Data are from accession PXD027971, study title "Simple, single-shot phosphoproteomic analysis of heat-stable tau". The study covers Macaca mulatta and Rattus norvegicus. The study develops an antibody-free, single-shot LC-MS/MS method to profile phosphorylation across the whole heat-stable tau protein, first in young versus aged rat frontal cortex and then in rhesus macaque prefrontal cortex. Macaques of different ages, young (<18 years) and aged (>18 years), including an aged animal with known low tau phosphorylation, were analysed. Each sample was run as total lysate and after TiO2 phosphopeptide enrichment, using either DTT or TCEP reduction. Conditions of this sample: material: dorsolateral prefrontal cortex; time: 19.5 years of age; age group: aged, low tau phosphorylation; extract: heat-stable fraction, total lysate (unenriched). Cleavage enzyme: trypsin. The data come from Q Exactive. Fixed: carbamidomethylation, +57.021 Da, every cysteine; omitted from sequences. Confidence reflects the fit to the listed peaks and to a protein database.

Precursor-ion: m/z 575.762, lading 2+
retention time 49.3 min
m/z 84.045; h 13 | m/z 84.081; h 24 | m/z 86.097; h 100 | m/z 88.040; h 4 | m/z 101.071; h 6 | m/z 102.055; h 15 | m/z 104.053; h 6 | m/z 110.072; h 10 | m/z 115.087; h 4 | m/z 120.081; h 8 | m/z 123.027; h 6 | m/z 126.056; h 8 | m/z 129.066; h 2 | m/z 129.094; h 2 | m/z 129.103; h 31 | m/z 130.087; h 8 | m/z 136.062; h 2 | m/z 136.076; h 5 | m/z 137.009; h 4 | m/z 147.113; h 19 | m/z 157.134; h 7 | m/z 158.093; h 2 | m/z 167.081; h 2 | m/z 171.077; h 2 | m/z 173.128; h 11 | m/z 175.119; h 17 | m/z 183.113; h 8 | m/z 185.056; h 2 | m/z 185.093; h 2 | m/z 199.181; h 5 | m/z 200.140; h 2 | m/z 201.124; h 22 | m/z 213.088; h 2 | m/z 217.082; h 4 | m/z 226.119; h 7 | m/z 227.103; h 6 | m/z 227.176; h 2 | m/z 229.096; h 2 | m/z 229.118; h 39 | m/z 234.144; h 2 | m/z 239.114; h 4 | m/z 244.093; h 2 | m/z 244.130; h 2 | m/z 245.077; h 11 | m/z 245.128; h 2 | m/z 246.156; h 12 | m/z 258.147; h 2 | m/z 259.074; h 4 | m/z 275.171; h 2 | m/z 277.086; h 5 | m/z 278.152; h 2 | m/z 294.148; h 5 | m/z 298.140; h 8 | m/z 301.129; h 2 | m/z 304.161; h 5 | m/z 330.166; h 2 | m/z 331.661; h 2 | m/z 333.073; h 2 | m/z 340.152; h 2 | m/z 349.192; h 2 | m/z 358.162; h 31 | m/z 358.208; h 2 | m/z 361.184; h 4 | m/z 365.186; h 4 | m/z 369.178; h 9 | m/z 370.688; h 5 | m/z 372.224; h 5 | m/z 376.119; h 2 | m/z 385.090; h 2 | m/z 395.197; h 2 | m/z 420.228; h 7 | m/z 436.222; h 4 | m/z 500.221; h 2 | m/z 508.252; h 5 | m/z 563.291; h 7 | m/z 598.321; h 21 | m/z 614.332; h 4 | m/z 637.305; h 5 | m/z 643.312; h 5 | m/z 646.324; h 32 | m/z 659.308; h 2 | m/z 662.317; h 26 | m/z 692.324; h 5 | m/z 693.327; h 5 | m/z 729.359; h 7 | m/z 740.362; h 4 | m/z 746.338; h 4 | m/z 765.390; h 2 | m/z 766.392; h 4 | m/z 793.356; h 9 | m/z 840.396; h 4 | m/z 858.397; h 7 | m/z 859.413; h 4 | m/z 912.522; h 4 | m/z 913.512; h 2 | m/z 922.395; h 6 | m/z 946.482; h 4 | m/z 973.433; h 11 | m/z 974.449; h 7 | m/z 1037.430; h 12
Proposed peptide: IDEMPEAAM(ox)K
Confidence: 95%
Could also be: none in contention
Modifications: oxidation on M9
Formula: C47H79N11O18S2
Share of listed intensity explained: 58%
Cleavages seen: 8 of 9
Observed mass: 1149.509 Da
Ions assigned: 147.113 is y1; 294.148 is y2; 365.186 is y3; 436.222 is y4; 662.317 is y6; 331.661 is y6++; 793.356 is y7; 922.395 is y8; 1037.430 is y9; 229.118 is b2; 358.162 is b3; 129.103 is y1-H2O; 130.087 is y1-NH3; 372.224 is y4-CH4SO; 598.321 is y6-CH4SO; 729.359 is y7-CH4SO; 858.397 is y8-CH4SO; 973.433 is y9-CH4SO; 340.152 is b3-H2O; 201.124 is a2; 330.166 is a3; 298.140 is internal PEA; 369.178 is internal PEAA; 376.119 is internal DEM; 84.045 is E-H2O immonium; 84.081 is K-NH3 immonium; 86.097 is L/I immonium; 88.040 is D immonium; 102.055 is E immonium; 104.053 is M immonium